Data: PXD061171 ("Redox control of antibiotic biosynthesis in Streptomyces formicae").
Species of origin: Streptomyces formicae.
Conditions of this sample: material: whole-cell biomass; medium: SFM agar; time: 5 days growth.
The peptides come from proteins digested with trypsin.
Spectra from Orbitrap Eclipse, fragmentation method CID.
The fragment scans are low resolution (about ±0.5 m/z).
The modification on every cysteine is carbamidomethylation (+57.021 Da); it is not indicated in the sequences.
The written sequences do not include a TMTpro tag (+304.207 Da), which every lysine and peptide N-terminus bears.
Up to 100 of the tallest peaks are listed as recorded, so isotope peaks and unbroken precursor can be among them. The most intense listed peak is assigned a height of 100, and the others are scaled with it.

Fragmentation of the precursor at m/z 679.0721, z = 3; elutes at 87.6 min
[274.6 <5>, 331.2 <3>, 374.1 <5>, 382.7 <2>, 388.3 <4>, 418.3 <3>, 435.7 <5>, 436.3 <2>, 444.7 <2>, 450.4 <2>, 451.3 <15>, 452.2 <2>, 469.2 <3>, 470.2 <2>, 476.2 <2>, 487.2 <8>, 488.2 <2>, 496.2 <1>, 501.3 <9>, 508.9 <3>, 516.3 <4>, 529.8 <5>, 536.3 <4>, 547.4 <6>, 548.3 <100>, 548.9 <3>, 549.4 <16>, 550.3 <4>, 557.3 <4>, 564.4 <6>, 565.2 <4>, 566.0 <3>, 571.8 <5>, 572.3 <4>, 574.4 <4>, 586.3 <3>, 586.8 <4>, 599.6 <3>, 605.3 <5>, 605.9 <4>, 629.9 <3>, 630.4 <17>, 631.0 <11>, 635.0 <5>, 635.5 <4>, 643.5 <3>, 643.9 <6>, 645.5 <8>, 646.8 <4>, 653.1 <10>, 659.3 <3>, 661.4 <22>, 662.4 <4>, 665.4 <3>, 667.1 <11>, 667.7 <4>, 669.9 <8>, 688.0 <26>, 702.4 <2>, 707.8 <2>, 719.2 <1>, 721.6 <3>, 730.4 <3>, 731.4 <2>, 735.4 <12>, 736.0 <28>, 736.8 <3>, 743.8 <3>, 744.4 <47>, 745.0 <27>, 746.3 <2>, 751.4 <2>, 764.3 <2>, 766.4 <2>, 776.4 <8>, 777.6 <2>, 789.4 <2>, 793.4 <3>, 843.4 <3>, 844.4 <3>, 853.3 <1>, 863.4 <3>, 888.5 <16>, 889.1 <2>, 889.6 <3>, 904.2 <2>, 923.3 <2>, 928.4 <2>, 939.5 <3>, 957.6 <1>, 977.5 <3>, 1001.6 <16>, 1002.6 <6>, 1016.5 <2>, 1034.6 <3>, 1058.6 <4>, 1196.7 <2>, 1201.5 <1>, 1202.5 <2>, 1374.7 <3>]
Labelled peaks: 451.3 (y1 +K), 548.3 (y2 +P), 661.4 (y3 +L), 776.4 (y4 +D), 863.4 (y5 +S), 977.5 (y6 +N), 1034.6 (y7 +G), 574.4 (y8²⁺ +I), 667.1 (y10²⁺ +SV), 418.3 (b1 +L), 645.5 (b3 +NL), 702.4 (b4 +G), 789.4 (b5 +S), 888.5 (b6 +V), 1001.6 (b7 +I), 501.3 (b7²⁺), 1058.6 (b8 +G), 529.8 (b8²⁺), 586.8 (b9²⁺ +N), 630.4 (b10²⁺ +S), 1374.7 (b11 +D), 688.0 (b11²⁺), 744.4 (b12²⁺ +L), 735.4 (b12-H2O²⁺), 452.2 (y1 isotope), 662.4 (y3 isotope), 777.6 (y4 isotope), 1002.6 (b7 isotope)
Possible peptides:
  LNLGSVIGNSDLPK (near certain, 99%)
Modifications: only the fixed ones | Elemental formula: C78[13C]14H157N19[15N]4O27 | Theoretical neutral mass: 2034.1970 Da | Precursor mass error: -1.3 ppm | Backbone bonds with an ion: 12 of 13 | Protein match: Alkyl hydroperoxide reductase AhpD (ahpD, A0A291QFF7) | Neutral mass: 2034.194 Da